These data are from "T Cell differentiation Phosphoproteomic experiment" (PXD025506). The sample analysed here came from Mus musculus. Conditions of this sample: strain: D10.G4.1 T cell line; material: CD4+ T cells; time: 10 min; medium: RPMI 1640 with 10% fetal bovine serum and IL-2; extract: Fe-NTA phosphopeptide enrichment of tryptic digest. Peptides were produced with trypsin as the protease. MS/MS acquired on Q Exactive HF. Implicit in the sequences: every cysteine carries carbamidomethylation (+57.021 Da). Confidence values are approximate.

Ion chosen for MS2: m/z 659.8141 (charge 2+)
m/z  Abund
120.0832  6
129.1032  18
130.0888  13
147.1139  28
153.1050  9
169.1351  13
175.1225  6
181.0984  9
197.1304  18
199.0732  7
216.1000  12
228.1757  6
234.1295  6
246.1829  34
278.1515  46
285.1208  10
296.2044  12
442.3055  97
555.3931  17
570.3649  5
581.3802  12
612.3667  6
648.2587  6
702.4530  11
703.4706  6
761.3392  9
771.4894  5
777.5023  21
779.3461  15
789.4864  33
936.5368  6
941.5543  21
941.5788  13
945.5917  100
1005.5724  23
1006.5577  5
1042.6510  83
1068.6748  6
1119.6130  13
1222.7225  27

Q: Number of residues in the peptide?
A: Its length is 11 residues.

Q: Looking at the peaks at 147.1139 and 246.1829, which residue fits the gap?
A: It works out to 99.0690, which fits valine (V) (residue mass 99.0684).

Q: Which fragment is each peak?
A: 147.1139 y1 +K, 246.1829 y2 +V, 442.3055 y4 +PV, 555.3931 y5 +L, 702.4530 y6 +F, 789.4864 y7 +S, 936.5368 y8 +M[Oxidation], 216.1000 b2 +TN, 129.1032 y1-H2O, 130.0888 y1-NH3, 771.4894 y7-H2O, 1119.6130 y10-H3PO4, 199.0732 b2-NH3, 285.1208 b3-H3PO4, 779.3461 b7-H3PO4, 120.0832 imm F

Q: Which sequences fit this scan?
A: TNS[Phospho]M[Oxidation]SFLPVVK
P(correct): 0.98
Lower-ranked matches: nothing close